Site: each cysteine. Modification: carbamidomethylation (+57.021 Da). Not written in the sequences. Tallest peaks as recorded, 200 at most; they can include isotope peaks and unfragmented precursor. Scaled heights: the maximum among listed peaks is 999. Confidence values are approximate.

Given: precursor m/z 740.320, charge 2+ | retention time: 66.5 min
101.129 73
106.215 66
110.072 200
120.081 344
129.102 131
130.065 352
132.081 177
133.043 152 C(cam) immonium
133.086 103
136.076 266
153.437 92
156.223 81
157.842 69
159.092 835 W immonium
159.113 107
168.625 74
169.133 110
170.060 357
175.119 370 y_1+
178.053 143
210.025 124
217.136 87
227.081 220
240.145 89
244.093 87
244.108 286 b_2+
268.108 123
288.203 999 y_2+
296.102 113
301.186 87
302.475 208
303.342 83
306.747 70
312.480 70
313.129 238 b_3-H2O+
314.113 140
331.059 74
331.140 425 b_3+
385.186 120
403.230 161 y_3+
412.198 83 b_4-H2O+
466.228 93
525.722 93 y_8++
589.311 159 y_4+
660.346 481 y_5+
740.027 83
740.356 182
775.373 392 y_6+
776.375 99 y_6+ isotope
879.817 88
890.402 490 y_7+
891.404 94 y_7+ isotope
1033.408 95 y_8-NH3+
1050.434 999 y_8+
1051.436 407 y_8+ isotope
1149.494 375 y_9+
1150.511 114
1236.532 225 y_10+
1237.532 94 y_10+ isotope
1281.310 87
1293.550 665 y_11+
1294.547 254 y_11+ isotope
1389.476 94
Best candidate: WGSVCDDAWDLR (prob. 99%)
Molecular formula: C64H90N18O21S; Theoretical neutral mass: 1478.6249 Da; Intensity explained: 62%; Cleavages seen: 11 of 11; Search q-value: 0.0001; Protein: Soluble scavenger receptor cysteine-rich domain-containing protein SSC5D (SSC5D, A1L4H1); Protein positions: 325-336; Measured neutral mass: 1478.625 Da; Residues the ladder does not order: none

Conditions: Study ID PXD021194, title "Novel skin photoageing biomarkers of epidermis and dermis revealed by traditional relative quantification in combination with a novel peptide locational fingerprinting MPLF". Biological source: Homo sapiens. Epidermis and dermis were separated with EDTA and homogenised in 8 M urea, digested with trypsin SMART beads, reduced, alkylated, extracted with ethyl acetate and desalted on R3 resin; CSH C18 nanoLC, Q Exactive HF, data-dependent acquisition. Protein digestion was performed with trypsin.